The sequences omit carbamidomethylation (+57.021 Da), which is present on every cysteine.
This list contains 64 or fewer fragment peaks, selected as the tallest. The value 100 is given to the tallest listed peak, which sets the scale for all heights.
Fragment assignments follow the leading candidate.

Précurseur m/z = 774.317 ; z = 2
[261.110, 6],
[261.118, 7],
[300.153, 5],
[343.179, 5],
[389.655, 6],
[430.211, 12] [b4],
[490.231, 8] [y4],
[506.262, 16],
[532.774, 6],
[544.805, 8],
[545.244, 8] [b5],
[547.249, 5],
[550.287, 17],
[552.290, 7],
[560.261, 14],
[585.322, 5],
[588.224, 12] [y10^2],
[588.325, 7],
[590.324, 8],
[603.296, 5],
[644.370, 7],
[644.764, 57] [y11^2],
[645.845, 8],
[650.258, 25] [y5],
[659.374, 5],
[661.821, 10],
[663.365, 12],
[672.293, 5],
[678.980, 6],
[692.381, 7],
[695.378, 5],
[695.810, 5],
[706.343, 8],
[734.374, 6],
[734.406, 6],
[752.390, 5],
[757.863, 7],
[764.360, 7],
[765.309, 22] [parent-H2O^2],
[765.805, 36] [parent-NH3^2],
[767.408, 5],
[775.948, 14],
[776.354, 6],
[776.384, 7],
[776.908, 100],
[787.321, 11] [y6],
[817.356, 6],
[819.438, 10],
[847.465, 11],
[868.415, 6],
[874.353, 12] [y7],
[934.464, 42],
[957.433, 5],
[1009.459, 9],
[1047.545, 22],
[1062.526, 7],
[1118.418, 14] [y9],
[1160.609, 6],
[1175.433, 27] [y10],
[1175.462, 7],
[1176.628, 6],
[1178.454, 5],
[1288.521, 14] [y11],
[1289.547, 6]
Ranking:
1. CVLGDESHCDEAR (0.99)
Chemical formula: C59H94N20O25S2
Monoisotopic mass: 1546.6140 Da
Matched intensity: 33%
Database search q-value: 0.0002

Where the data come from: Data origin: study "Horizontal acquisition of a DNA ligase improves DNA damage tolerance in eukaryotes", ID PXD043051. The origin of the sample is Adineta vaga. Recorded for this sample: material: whole animal soluble protein extract. Cleaved with trypsin. The peptides were measured on timsTOF Pro.